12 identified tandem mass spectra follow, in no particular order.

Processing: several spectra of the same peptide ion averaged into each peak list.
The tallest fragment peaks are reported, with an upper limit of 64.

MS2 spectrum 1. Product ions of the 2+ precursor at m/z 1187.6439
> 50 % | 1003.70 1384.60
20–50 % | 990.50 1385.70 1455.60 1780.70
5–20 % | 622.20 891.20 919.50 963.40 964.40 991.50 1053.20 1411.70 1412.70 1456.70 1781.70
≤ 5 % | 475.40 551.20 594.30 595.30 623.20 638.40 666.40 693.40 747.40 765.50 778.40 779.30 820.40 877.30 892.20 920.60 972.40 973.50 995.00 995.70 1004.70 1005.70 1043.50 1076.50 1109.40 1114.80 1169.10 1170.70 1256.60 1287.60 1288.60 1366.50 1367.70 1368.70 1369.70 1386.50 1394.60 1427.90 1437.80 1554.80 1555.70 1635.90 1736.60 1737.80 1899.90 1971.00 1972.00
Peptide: GVIVPQPEVAPPNIPLDYAWAK
Estimated probability: 99%
Elemental formula: C113H172N26O30
Theoretical neutral mass: 2373.2733 Da
Bonds covered: 12 of 21
Labelled peaks: 594.30 [b6], 595.30 [b6+i], 638.40 [y5], 778.40 [y14(2+)], 820.40 [b8], 891.20 [y16(2+)], 919.50 [b9], 920.60 [b9+i], 963.40 [y8], 964.40 [y8+i], 973.50 [b10-NH3], 990.50 [b10], 991.50 [b10+i], 1003.70 [y18(2+)], 1053.20 [y19(2+)], 1076.50 [y9], 1109.40 [y20(2+)], 1287.60 [y11], 1288.60 [y11+i], 1366.50 [y12-H2O], 1367.70 [y12-NH3], 1368.70 [y12-NH3+i], 1384.60 [y12], 1385.70 [y12+i], 1411.70 [b14], 1412.70 [b14+i], 1455.60 [y13], 1456.70 [y13+i], 1554.80 [y14], 1555.70 [y14+i], 1780.70 [y16], 1781.70 [y16+i], 1971.00 [b19], 1972.00 [b19+i]

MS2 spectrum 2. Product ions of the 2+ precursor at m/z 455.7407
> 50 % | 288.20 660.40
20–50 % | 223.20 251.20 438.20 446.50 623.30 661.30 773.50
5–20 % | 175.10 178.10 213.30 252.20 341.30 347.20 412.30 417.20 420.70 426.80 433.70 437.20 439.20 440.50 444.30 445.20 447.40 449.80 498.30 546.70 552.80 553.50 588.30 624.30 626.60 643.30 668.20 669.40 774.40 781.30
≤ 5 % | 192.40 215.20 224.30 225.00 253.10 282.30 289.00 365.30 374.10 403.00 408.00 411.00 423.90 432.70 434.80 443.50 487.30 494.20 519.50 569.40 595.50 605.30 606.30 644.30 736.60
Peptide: HINEELR
Estimated probability: 99%
Elemental formula: C38H63N13O13
Theoretical neutral mass: 909.4668 Da
Bonds covered: 6 of 6
Labelled peaks: 175.10 [y1], 223.20 [a2], 251.20 [b2], 288.20 [y2], 347.20 [b3-H2O], 365.30 [b3], 417.20 [y3], 494.20 [b4], 605.30 [b5-H2O], 623.30 [b5], 624.30 [b5+i], 643.30 [y5-NH3], 644.30 [y5-NH3+i], 660.40 [y5], 661.30 [y5+i], 773.50 [y6]

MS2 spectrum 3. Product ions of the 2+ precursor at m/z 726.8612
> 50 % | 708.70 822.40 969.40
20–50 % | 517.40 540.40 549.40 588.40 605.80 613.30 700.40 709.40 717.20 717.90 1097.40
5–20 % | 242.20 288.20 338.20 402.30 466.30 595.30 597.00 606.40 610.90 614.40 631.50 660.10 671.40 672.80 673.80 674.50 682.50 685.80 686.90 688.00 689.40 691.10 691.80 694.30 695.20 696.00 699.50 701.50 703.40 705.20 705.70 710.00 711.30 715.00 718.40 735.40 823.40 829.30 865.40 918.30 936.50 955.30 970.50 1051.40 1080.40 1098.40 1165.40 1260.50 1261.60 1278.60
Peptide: ELIQFSM(+15.99)ADNIR
Estimated probability: 99%
Elemental formula: C62H101N17O21S
Theoretical neutral mass: 1451.7079 Da
Bonds covered: 10 of 11
Labelled peaks: 288.20 [y2], 338.20 [b3-H2O], 402.30 [y3], 466.30 [b4-H2O], 517.40 [y4], 549.40 [y9(2+)], 588.40 [y5], 597.00 [y10-H2O(2+)], 605.80 [y10(2+)], 613.30 [b5-H2O], 631.50 [b5], 700.40 [b6-H2O], 717.90 [parent-H2O(2+)], 735.40 [y6], 822.40 [y7], 823.40 [y7+i], 865.40 [b7], 918.30 [b8-H2O], 936.50 [b8], 969.40 [y8], 970.50 [y8+i], 1051.40 [b9], 1080.40 [y9-NH3], 1097.40 [y9], 1098.40 [y9+i], 1165.40 [b10], 1260.50 [b11-H2O], 1278.60 [b11]

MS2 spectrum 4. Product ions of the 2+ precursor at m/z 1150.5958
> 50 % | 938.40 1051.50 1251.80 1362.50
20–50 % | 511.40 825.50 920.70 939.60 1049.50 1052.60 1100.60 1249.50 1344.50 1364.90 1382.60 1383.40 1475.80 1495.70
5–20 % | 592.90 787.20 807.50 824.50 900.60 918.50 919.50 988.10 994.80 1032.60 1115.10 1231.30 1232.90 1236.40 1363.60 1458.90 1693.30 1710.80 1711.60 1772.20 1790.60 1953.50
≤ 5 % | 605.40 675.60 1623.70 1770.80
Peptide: FEAEISQLMSLIINTVYSNK
Estimated probability: 99%
Elemental formula: C103H166N24O33S
Theoretical neutral mass: 2299.1770 Da
Bonds covered: 9 of 19
Labelled peaks: 511.40 [y4], 787.20 [b7-H2O], 825.50 [y7], 900.60 [b8-H2O], 918.50 [b8], 938.40 [y8], 939.60 [y8+i], 1032.60 [b9-NH3], 1049.50 [b9], 1051.50 [y9], 1052.60 [y9+i], 1249.50 [b11], 1251.80 [y11], 1344.50 [b12-H2O], 1362.50 [b12], 1363.60 [b12+i], 1382.60 [y12], 1383.40 [y12+i], 1475.80 [b13], 1495.70 [y13], 1623.70 [y14], 1710.80 [y15]

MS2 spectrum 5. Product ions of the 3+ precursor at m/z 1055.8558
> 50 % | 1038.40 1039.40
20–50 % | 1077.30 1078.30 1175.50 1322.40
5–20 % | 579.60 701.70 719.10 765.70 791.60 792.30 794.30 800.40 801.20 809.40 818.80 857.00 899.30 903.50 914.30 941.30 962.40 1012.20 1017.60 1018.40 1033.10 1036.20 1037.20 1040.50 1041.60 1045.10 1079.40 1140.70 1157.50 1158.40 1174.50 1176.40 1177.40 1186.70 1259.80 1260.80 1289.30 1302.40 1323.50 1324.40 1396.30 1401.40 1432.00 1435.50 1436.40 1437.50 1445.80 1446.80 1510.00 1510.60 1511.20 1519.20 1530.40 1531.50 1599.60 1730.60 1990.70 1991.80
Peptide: DITEAFREDPNLESILFHPFFTNGVEK
Estimated probability: 99%
Elemental formula: C145H213N35O45
Theoretical neutral mass: 3164.5455 Da
Bonds covered: 16 of 26
Labelled peaks: 794.30 [y7], 800.40 [b14-H2O(2+)], 941.30 [y8], 962.40 [b8], 1017.60 [y26(3+)], 1036.20 [y18-H2O(2+) or y18-NH3(2+)], 1038.40 [y9], 1039.40 [y9+i], 1045.10 [y18(2+)], 1077.30 [b9], 1078.30 [b9+i], 1174.50 [b10], 1175.50 [y10], 1176.40 [y10+i], 1186.70 [b20(2+)], 1259.80 [b21(2+)], 1322.40 [y11], 1323.50 [y11+i], 1396.30 [b24(2+)], 1401.40 [b12], 1435.50 [y12], 1436.40 [y12+i], 1445.80 [b25(2+)], 1510.60 [b26(2+)], 1530.40 [b13], 1599.60 [b14-H2O], 1730.60 [b15], 1990.70 [b17]

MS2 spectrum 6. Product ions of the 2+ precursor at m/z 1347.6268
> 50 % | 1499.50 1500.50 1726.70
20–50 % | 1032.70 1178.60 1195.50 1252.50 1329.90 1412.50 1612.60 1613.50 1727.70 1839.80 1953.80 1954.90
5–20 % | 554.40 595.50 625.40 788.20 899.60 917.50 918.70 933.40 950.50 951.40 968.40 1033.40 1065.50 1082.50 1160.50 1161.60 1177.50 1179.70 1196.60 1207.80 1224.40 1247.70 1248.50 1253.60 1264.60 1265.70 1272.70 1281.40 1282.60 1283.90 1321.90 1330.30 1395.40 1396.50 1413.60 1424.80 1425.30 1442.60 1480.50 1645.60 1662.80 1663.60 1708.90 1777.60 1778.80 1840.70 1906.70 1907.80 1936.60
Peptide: GAATQALQNLNLSC(+57.02)GYDEYAGIHLD
Estimated probability: 99%
Elemental formula: C115H176N32O41S
Theoretical neutral mass: 2693.2391 Da
Bonds covered: 14 of 24
Labelled peaks: 554.40 [y5], 595.50 [b7-H2O], 625.40 [y6], 788.20 [y7], 917.50 [y8], 950.50 [b10-H2O], 951.40 [b10-NH3], 968.40 [b10], 1065.50 [b11-NH3], 1082.50 [b11], 1177.50 [b12-H2O or y10-H2O], 1178.60 [b12-NH3], 1179.70 [b12-NH3+i], 1195.50 [y10 or b12], 1248.50 [y22(2+)], 1252.50 [y11], 1253.60 [y11+i], 1264.60 [b13-H2O], 1265.70 [b13-H2O+i], 1283.90 [y23(2+)], 1412.50 [y12], 1413.60 [y12+i], 1424.80 [b14-H2O], 1442.60 [b14], 1499.50 [y13], 1500.50 [y13+i], 1612.60 [y14], 1613.50 [y14+i], 1645.60 [b16-NH3], 1662.80 [b16], 1708.90 [y15-H2O], 1726.70 [y15], 1727.70 [y15+i], 1777.60 [b17], 1839.80 [y16], 1840.70 [y16+i], 1906.70 [b18], 1907.80 [b18+i], 1936.60 [y17-NH3], 1953.80 [y17], 1954.90 [y17+i]

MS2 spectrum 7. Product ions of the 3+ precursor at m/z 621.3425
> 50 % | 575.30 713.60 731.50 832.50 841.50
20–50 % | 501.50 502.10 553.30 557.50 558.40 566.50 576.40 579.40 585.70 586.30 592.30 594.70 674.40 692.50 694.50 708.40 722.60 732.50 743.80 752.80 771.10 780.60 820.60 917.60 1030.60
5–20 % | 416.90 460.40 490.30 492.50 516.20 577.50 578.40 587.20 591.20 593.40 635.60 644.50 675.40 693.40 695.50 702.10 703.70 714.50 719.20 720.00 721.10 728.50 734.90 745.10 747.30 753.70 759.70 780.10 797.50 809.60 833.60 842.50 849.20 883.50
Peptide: FGVDARASLLTGVDTLAR
Estimated probability: 99%
Elemental formula: C81H136N24O26
Theoretical neutral mass: 1861.0058 Da
Bonds covered: 9 of 17
Labelled peaks: 460.40 [y4], 490.30 [b5], 557.50 [b11-H2O(2+)], 566.50 [b11(2+)], 575.30 [y5], 644.50 [b13(2+)], 674.40 [y6], 675.40 [y6+i], 702.10 [b14(2+)], 722.60 [y14(2+)], 731.50 [y7], 732.50 [y7+i], 780.10 [y15(2+)], 832.50 [y8], 833.60 [y8+i], 917.60 [b9], 1030.60 [b10]

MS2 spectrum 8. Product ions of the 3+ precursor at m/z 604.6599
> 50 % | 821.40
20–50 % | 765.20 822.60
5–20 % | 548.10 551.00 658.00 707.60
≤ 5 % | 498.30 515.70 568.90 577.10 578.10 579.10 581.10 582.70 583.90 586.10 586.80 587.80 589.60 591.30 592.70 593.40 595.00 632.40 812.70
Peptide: AVLDVTLADNFLHAANK
Estimated probability: 90%
Elemental formula: C81H130N22O25
Theoretical neutral mass: 1810.9577 Da
Bonds covered: 5 of 16
Labelled peaks: 551.00 [y10(2+)], 658.00 [y12(2+)], 707.60 [y13(2+)], 765.20 [y14(2+)], 821.40 [y15(2+)]

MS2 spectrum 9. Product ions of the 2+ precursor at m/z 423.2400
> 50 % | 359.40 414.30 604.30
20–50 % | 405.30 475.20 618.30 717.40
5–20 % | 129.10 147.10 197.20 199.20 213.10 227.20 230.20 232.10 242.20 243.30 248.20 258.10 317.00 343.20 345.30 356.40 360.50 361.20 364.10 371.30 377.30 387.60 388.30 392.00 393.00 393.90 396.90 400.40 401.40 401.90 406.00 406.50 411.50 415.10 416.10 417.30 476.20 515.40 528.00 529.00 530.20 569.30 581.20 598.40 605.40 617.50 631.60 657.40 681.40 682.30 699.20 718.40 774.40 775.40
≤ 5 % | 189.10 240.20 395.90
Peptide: AGLENLTK
Estimated probability: 99%
Elemental formula: C36H64N10O13
Theoretical neutral mass: 844.4654 Da
Bonds covered: 7 of 7
Labelled peaks: 147.10 [y1], 230.20 [y2-H2O], 242.20 [b3], 248.20 [y2], 359.40 [y6(2+)], 361.20 [y3], 371.30 [b4], 414.30 [parent-H2O(2+)], 475.20 [y4], 476.20 [y4+i], 581.20 [b6-NH3], 598.40 [b6], 604.30 [y5], 605.40 [y5+i], 681.40 [b7-H2O], 682.30 [b7-NH3], 717.40 [y6], 718.40 [y6+i], 774.40 [y7], 775.40 [y7+i]

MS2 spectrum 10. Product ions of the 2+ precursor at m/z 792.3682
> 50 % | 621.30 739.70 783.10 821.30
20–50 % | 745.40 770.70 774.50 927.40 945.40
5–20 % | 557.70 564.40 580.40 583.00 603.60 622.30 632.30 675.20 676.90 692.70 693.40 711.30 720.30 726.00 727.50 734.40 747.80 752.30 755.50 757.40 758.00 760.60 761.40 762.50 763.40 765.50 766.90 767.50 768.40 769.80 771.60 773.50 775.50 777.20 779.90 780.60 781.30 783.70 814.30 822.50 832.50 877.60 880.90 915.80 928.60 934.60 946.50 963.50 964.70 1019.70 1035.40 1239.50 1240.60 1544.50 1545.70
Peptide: GSSLGM(+15.99)TISLPDM(+15.99)DK
Estimated probability: 99%
Elemental formula: C64H110N16O26S2
Theoretical neutral mass: 1582.7219 Da
Bonds covered: 7 of 14
Labelled peaks: 621.30 [y5], 622.30 [y5+i], 632.30 [b7-H2O], 676.90 [y12(2+)], 734.40 [y6], 745.40 [b8-H2O], 763.40 [b8], 783.10 [parent-H2O(2+)], 821.30 [y7], 832.50 [b9-H2O], 934.60 [y8], 945.40 [b10-H2O], 946.50 [b10-H2O+i], 963.50 [b10], 1035.40 [y9], 1239.50 [y11]

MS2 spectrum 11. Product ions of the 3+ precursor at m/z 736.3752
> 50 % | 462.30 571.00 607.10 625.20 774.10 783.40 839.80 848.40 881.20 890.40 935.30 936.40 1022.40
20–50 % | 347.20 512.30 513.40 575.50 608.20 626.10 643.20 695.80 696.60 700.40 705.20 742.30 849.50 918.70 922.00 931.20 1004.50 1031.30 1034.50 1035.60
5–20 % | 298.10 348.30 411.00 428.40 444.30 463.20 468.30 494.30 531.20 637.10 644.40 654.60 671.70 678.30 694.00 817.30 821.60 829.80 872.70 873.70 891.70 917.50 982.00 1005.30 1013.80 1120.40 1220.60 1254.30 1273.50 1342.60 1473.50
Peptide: EADITLVGTGSEVSLC(+57.02)IDTVK
Estimated probability: 99%
Elemental formula: C93H159N23O36S
Theoretical neutral mass: 2206.1039 Da
Bonds covered: 14 of 20
Labelled peaks: 298.10 [b3-H2O], 347.20 [y3], 444.30 [y4-H2O], 462.30 [y4], 463.20 [y4+i], 468.30 [y8(2+)], 575.50 [y5], 637.10 [b13(2+)], 643.20 [b6], 654.60 [y12(2+)], 705.20 [y13(2+)], 742.30 [b7], 817.30 [b16(2+)], 839.80 [y16(2+)], 848.40 [y7], 849.50 [y7+i], 873.70 [b17(2+)], 890.40 [y17(2+)], 917.50 [y8-H2O], 922.00 [b18-H2O(2+)], 931.20 [b18(2+)], 935.30 [y8], 936.40 [y8+i], 1004.50 [y19(2+)], 1031.30 [b20(2+)], 1034.50 [y9]

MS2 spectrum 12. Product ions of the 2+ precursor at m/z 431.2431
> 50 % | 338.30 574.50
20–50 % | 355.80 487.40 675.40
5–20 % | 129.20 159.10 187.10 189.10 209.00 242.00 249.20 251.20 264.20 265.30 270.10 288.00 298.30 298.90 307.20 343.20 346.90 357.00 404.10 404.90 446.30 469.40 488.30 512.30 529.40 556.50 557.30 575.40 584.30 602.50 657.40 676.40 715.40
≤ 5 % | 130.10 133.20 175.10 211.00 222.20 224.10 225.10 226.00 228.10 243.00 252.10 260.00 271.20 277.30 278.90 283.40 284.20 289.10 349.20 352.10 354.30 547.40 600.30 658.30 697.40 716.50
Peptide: DATSARIK
Estimated probability: 99%
Elemental formula: C35H64N12O13
Theoretical neutral mass: 860.4716 Da
Bonds covered: 5 of 7
Labelled peaks: 129.20 [y1-H2O], 159.10 [a2], 187.10 [b2], 270.10 [b3-H2O], 288.00 [b3 or y5(2+)], 338.30 [y6(2+)], 446.30 [b5], 487.40 [y4], 488.30 [y4+i], 574.50 [y5], 575.40 [y5+i], 584.30 [b6-H2O], 657.40 [y6-H2O], 675.40 [y6], 676.40 [y6+i], 697.40 [b7-H2O], 715.40 [b7], 716.50 [b7+i]

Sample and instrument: Origin (species): Schizosaccharomyces pombe. Fragmentation technique: CID. Expect fragment mass errors of up to 0.5 m/z.